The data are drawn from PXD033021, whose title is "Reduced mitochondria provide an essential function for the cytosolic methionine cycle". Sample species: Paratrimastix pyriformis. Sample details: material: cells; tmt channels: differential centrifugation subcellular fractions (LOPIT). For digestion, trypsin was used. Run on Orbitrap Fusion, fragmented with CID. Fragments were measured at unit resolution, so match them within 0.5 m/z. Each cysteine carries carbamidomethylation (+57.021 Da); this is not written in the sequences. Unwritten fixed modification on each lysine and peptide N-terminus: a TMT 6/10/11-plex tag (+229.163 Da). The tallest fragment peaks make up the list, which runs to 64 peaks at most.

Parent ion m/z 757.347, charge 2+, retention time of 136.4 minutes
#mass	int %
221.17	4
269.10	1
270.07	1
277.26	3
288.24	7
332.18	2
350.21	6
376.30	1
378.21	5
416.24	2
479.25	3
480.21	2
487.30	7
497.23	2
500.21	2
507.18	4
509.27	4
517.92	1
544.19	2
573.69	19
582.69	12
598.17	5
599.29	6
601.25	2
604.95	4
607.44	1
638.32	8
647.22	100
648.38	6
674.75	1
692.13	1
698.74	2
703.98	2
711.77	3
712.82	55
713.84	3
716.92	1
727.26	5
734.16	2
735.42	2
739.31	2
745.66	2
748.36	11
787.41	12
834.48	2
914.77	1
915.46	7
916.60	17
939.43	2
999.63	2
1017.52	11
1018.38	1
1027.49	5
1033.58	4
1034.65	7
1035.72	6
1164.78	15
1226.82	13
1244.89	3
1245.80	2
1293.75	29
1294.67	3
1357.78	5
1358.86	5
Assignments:
221.17 y2
332.18 y3-H2O
350.21 y3
479.25 y4-H2O
487.30 b3
497.23 y4
598.17 y5
727.26 y6
748.36 p-H2O^2+
787.41 b6
916.60 b7
1017.52 b8
1018.38 b8 isotope
1027.49 y9
1164.78 b9
1293.75 b10
1294.67 b10 isotope
Interpretation: DAAGGWETFEMA
Est. probability: 0.99
Close rivals: -
Modified residues: only the fixed ones | Elemental formula: C64[13C]4H97N14[15N]O22S | Matched intensity: 29% | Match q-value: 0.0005 | Protein: Fascin-like domain-containing protein (PAPYR_8497, A0ABQ8UF56) | Location: 336-347 | Protein's organism: Paratrimastix pyriformis | Observed mass: 1512.679 Da | Residues the ladder does not order: D1-A3, G4-W6, M11-A12